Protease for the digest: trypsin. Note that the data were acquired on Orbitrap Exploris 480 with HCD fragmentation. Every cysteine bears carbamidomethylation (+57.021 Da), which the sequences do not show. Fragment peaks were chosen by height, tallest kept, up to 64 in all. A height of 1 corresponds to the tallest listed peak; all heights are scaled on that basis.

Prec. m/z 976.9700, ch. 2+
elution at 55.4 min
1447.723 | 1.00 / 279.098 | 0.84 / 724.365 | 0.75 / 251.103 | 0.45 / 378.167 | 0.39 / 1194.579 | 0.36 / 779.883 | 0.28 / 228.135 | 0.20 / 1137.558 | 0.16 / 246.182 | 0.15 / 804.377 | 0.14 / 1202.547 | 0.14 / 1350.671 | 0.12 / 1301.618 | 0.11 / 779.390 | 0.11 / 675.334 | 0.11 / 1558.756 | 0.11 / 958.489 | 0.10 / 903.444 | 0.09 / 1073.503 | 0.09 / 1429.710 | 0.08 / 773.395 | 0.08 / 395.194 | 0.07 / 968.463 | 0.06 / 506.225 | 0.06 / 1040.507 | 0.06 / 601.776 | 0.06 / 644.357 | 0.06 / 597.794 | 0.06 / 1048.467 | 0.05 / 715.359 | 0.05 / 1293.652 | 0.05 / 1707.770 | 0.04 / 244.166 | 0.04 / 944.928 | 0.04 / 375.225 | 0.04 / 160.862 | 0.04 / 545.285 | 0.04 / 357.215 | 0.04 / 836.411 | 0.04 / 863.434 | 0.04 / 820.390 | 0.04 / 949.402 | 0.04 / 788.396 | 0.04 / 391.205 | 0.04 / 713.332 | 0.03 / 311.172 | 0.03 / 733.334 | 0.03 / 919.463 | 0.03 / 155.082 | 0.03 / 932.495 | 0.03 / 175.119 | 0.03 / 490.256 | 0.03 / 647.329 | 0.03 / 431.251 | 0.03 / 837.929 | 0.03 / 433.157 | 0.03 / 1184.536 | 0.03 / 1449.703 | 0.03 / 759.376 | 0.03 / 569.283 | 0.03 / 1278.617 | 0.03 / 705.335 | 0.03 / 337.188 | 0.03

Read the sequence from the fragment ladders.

Taking the precursor at m/z 976.9700 with its charge of 2+, we get a neutral mass of 1951.925 Da.

We read the y series from the C-terminus, starting from water plus a proton (19.018):
y2 246.182: +227.164 = possibly K + V
y3 375.225: +129.043 = E
y4 490.256: +115.031 = D
y6 675.334: +185.078 = possibly A + N, or G + Q
y7 804.377: +129.043 = E
y8 903.444: +99.067 = V
y9 1040.507: +137.063 = H
y10 1137.558: +97.051 = P
y11 1194.579: +57.021 = G
y12 1293.652: +99.073 = V
y13 1350.671: +57.019 = G
y14 1447.723: +97.052 = P
Whole peptide (MH+) minus the last y ion: 505.21 = a gap, left open

b-ion ladder, read starting at the N-terminus, from a single proton (1.007):
b2 279.098: +278.091 = possibly D + Y, or F + M, or M + M(+15.99)
b3 378.167: +99.069 = V
b4 506.225: +128.058 = Q
b 759.376: +253.151 = possibly P + R
b 1278.617: +519.241 = a gap, left open
b 1707.770: +429.153 = a gap, left open
Step from the last b ion to MH+ less water: 227.15 = possibly A + R, or K + V

Sequence with mass gaps: <278.091>VQPGVGPHVE<185.078>DE<227.164>.

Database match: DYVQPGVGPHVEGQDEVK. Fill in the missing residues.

DY accounts for the 278.091 gap (calc. 278.090).
GQ accounts for the 185.078 gap (calc. 185.080).
VK accounts for the 227.164 gap (calc. 227.163).
Whole peptide: calculated 1951.928 Da, measured 1951.925.

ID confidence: secure, 99%
Matched peaks: internal PG = 155.082; internal VQ = 228.135; y2+ = 246.182; a2+ = 251.103; b2+ = 279.098; internal PGVG = 311.172; y3-H2O+ = 357.215; y3+ = 375.225; b3+ = 378.167; y4+ = 490.256; b4+ = 506.225; internal PGVGPH = 545.285; y10++ = 569.283; y11++ = 597.794; y12++ = 647.329; y6+ = 675.334; y14-H2O++ = 715.359; y14++ = 724.365; b7+ = 759.376; y15-H2O++ = 779.390; y15-NH3++ = 779.883; y15++ = 788.396; y7+ = 804.377; y16++ = 837.929; y8+ = 903.444; y17++ = 919.463; precursor-NH3++ = 968.463; y9+ = 1040.507; y10+ = 1137.558; y11+ = 1194.579; b12+ = 1278.617; y12+ = 1293.652; y13+ = 1350.671; y14-H2O+ = 1429.710; y14+ = 1447.723; y15-NH3+ = 1558.756; b16+ = 1707.770